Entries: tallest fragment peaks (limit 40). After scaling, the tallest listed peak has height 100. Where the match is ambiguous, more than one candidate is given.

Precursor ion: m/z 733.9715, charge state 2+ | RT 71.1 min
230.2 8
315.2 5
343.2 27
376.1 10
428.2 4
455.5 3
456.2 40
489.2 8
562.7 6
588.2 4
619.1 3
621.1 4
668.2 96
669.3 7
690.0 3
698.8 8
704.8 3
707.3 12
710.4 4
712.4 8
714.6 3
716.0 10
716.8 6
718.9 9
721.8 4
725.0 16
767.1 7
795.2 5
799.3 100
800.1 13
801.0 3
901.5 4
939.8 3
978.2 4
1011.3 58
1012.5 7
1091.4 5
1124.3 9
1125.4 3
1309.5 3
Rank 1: (+229.16)-IIPDPNVIK(+229.16) (prob. 98%)
Modified residues: a TMT 6/10/11-plex tag on the N-terminus and a TMT 6/10/11-plex tag on K9; Formula: C63[13C]8H121N13[15N]2O17; Calculated mass: 1465.9274 Da; Explained intensity: 78%; Bonds covered: 6 of 8; Species: Mus musculus
Fragment ions: y1 at 376.1, y2 at 489.2, y3 at 588.2, y5 at 799.3, y7 at 1011.3, y8 at 1124.3, y8 2+ at 562.7, b1 at 343.2, b2 at 456.2, b4 at 668.2, b8 at 1091.4, a1 at 315.2, a2 at 428.2, p-H2O 2+ at 725.0, b4 isotope at 669.3, y5 isotope at 800.1, y7 isotope at 1012.5, y8 isotope at 1125.4

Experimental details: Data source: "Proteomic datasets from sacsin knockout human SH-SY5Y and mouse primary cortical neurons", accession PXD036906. Origin (species): Mus musculus. The sample was digested using trypsin. The fragments were produced by CID. Fragment m/z values are accurate only to about 0.5.